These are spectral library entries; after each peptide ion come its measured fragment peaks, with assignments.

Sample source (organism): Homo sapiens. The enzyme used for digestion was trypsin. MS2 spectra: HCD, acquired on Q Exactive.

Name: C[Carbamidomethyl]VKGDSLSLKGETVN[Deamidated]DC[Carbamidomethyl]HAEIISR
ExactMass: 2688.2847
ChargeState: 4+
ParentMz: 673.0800
ions:
  210.025: 19
  232.111: 61  # a2
  242.186: 8  # int. LK
  260.106: 22  # b2
  262.151: 9  # y2
  288.119: 7  # int. GET
  298.096: 6  # int. C[Carbamidomethyl]H
  375.234: 13  # y3
  413.232: 24  # y7²⁺
  460.954: 9
  461.971: 8
  462.969: 16
  484.736: 8  # y8-NH3²⁺
  488.318: 19  # y4
  493.248: 87  # y8²⁺
  537.924: 7
  550.761: 28  # y9²⁺
  560.247: 11  # b5
  573.298: 10  # b11²⁺
  577.276: 26  # y15³⁺
  588.301: 7
  608.274: 43  # y10²⁺
  608.554: 10
  614.971: 7  # y16³⁺
  617.361: 42  # y5
  637.824: 7  # b12²⁺
  638.317: 7
  643.981: 8  # y17³⁺
  654.960: 9
  657.808: 15  # y11²⁺
  664.320: 7
  667.973: 13  # b18³⁺
  668.307: 17  # b18³⁺ isotope
  668.567: 33
  668.825: 83  # prec-NH3⁴⁺
  669.074: 79  # prec-NH3⁴⁺ isotope
  688.399: 57  # y6
  691.651: 11  # b19³⁺
  701.382: 12
  708.330: 18  # y12²⁺
  710.684: 10  # y19³⁺
  734.663: 13  # b20³⁺
  737.881: 7  # b14²⁺
  760.363: 12  # b7
  768.038: 26  # y21³⁺
  772.856: 7  # y13²⁺
  792.856: 9  # y14-NH3²⁺
  795.395: 13  # b15²⁺
  801.363: 100  # y14²⁺
  805.059: 7
  810.735: 45  # y22³⁺
  825.458: 12  # y7
  829.379: 15  # b8-H2O
  844.409: 8
  847.395: 20  # b8
  852.907: 40  # b16²⁺
  865.410: 27  # y15²⁺
  932.496: 6
  932.924: 12  # b17²⁺
  942.470: 11  # b9-H2O
  960.482: 38  # b9
  965.466: 6  # y17²⁺
  985.490: 8  # y8
  1215.542: 21  # y10
Certainty: 99%

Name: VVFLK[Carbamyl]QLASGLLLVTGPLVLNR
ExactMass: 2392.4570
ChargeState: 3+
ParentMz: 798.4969
ions:
  171.149: 4  # a2
  173.128: 3  # int. VT-CO
  175.118: 5  # y1
  178.052: 10
  183.148: 2
  199.144: 10  # b2
  199.179: 2  # int. LL-CO
  201.123: 4  # int. VT
  210.025: 19
  212.041: 3
  213.159: 3  # int. LV
  227.175: 4  # int. LL
  289.159: 3  # y2
  293.171: 2
  346.211: 5  # b3
  356.228: 8  # y6²⁺
  402.245: 11  # y3
  459.297: 4  # b4
  471.788: 8  # b8²⁺
  501.307: 4  # y4
  534.816: 17  # b10-H2O²⁺
  543.819: 9  # b10²⁺
  557.836: 2
  586.360: 4
  600.360: 27  # b11²⁺
  614.377: 5
  629.395: 3
  630.393: 4  # b5
  633.358: 3
  648.388: 3  # b12-NH3²⁺
  656.903: 22  # b12²⁺
  711.451: 59  # y6
  713.439: 9  # b13²⁺
  716.426: 3
  758.462: 3  # b6
  768.472: 96  # y7
  770.490: 4
  789.194: 3
  803.460: 4
  854.511: 3  # b7-NH3
  869.360: 4
  869.520: 100  # y8
  918.485: 3
  921.924: 3
  922.168: 5
  942.567: 5  # b8
  968.592: 50  # y9
  1005.521: 9
  1029.626: 3  # b9
  1068.617: 14  # b10-H2O
  1081.679: 21  # y10
  1086.639: 15  # b10
  1199.719: 24  # b11
  1312.799: 9  # b12
Certainty: 85%

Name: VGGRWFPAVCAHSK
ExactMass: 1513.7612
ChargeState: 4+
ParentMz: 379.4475
ions:
  110.071: 38  # immonium H
  115.021: 12
  120.081: 61  # immonium F
  129.102: 32  # a2
  130.065: 25
  130.086: 11  # y1-NH3
  136.076: 83
  141.102: 26
  143.118: 26
  146.993: 29
  147.113: 13  # y1
  159.091: 9  # immonium W
  160.043: 29
  169.097: 30
  175.119: 18
  183.149: 9
  185.026: 9
  210.026: 11
  225.098: 11
  234.145: 17  # y2
  244.064: 60
  258.160: 25
  271.150: 9  # int. GGR
  271.473: 18  # y8³⁺
  276.035: 14
  288.655: 85
  298.200: 12
  302.653: 9
  312.112: 16  # int. CAH
  322.662: 11  # y6²⁺
  330.172: 12
  337.182: 35
  338.190: 67
  351.177: 38
  353.191: 9  # b4-NH3
  355.717: 20
  371.204: 21  # y3
  372.700: 22
  385.255: 10
  386.698: 27
  389.250: 16
  399.143: 9  # int. CAHS
  406.708: 39  # y8²⁺
  413.232: 14
  442.241: 19  # y4
  457.229: 12  # int. GGRW
  472.287: 55
  477.764: 10
  486.767: 27
  502.332: 13
  527.235: 11  # y5-H2O
  545.250: 100  # y5
  573.372: 18
  576.304: 51
  604.298: 85
  626.302: 11  # y6-H2O
  644.317: 89  # y6
  659.336: 17
  675.362: 11
  703.362: 20  # b6
  715.355: 58  # y7
  744.389: 10
  772.386: 55
  812.410: 21  # y8
Certainty: 99%